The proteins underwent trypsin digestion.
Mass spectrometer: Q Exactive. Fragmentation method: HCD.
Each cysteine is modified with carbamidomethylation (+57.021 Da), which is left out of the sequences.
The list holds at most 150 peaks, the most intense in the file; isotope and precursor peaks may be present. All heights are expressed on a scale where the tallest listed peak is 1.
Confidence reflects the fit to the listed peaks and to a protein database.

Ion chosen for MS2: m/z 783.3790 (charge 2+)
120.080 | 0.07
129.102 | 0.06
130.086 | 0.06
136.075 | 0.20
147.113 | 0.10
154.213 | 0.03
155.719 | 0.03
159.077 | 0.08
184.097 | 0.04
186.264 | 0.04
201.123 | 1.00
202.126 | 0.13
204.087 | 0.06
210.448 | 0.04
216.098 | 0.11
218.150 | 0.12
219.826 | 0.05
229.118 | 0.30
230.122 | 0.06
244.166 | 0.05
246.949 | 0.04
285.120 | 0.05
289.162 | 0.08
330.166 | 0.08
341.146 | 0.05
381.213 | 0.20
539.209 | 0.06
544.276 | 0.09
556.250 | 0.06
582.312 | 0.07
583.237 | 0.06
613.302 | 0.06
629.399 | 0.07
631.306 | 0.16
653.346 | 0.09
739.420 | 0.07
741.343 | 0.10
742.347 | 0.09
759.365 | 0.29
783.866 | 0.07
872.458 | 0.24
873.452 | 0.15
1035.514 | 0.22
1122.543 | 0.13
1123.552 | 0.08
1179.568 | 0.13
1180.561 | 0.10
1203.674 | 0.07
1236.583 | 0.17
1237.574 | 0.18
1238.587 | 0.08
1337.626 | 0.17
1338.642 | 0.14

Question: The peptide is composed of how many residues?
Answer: Peptide length = 14 residues.

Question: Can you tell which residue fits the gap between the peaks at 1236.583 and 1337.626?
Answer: Observed 101.043, residue mass 101.048, matched to threonine (T).

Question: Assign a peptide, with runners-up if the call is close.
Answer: DITGGSYIQSYYAK, 0.99

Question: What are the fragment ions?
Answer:
y1-H2O 129.102
y1-NH3 130.086
immonium Y 136.075
y1 147.113
int. TG 159.077
a2 201.123
a2 isotope 202.126
int. QS 216.098
y2 218.150
b2 229.118
b2 isotope 230.122
b3 330.166
y3 381.213
y4 544.276
y5-H2O 613.302
y5 631.306
y6 759.365
y7 872.458
y8 1035.514
y9 1122.543
y9 isotope 1123.552
y10 1179.568
y11 1236.583
y12 1337.626

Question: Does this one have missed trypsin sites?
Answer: It has none.

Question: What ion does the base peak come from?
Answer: Peak m/z 201.123 -> a2: the first 2 residues (DI), charge 1+, minus CO.

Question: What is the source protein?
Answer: Pectin acetylesterase 11 (PAE11, Q9FH82, Arabidopsis thaliana), residues 208 to 221 (shared; other genes: 2).